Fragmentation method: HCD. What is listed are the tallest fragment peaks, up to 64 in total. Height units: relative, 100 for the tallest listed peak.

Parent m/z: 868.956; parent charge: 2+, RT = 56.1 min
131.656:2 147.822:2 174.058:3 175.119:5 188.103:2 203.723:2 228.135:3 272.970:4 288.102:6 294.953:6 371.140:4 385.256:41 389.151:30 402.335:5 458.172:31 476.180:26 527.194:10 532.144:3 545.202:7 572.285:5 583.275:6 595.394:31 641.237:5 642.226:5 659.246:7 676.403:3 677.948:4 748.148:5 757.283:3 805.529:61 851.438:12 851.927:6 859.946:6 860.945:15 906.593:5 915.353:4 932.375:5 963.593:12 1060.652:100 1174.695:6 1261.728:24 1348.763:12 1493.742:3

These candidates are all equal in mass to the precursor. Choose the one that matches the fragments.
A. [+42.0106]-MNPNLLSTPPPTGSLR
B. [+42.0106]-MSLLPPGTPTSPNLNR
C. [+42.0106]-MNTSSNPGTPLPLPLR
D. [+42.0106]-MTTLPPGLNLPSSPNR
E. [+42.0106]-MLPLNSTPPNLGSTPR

The peptide is [+42.0106]-MNTSSNPGTPLPLPLR (C).

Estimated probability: 99%
Ions assigned: 174.058 (b1); 175.119 (y1); 288.102 (b2); 371.140 (b3-H2O); 385.256 (y3); 389.151 (b3); 458.172 (b4-H2O); 476.180 (b4); 545.202 (b5-H2O); 595.394 (y5); 659.246 (b6-H2O); 757.283 (b7-NH3); 805.529 (y7); 859.946 (precursor-H2O²⁺); 915.353 (b9-NH3); 932.375 (b9); 963.593 (y9); 1060.652 (y10); 1174.695 (y11); 1261.728 (y12); 1348.763 (y13)